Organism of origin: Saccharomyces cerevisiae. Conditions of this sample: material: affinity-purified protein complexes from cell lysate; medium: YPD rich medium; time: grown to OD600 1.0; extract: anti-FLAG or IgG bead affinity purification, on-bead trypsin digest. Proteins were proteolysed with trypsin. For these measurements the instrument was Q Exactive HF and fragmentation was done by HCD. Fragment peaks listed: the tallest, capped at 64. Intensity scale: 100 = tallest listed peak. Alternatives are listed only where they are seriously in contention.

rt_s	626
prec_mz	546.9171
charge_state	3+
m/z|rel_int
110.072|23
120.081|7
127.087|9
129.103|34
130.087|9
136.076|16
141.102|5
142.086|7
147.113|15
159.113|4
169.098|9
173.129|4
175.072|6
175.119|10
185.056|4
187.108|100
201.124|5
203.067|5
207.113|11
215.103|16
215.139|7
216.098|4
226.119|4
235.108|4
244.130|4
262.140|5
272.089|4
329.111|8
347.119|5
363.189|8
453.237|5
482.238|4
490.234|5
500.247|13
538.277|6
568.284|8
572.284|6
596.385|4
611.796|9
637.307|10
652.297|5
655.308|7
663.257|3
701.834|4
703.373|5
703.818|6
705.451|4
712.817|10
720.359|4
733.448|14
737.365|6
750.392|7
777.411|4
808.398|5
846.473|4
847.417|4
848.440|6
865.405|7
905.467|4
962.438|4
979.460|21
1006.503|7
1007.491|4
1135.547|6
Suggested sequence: DVDSSGVNDLHHSEK [high, 99%]
Mods: none | Molecular formula: C66H103N21O28 | Mass error: +0.8 ppm | Intensity explained: 61% | Bond coverage: 10 of 14 | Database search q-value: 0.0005 | Protein's organism: Saccharomyces cerevisiae | Neutral mass: 1637.729 Da | Termini: one end was not made by the enzyme | Residues the ladder does not order: D1-V2, G6-V7, N8-D9, S13-E14
Fragment ions: 110.072: imm. H, 129.103: y1-H2O, 130.087: y1-NH3, 147.113: y1, 175.072: int SS, 185.056: int DS-H2O, 187.108: a2, 203.067: int DS, 215.103: b2, 226.119: int SGV-H2O, 244.130: int SGV, 347.119: int DSSG, 363.189: y3, 482.238: y4-H2O, 490.234: y8++, 500.247: y4, 568.284: y10++, 611.796: y11++, 637.307: y5, 655.308: y12++, 703.818: y13-H2O++, 712.817: y13++, 750.392: y6, 847.417: y7-H2O, 962.438: y8-NH3, 979.460: y8, 1135.547: y10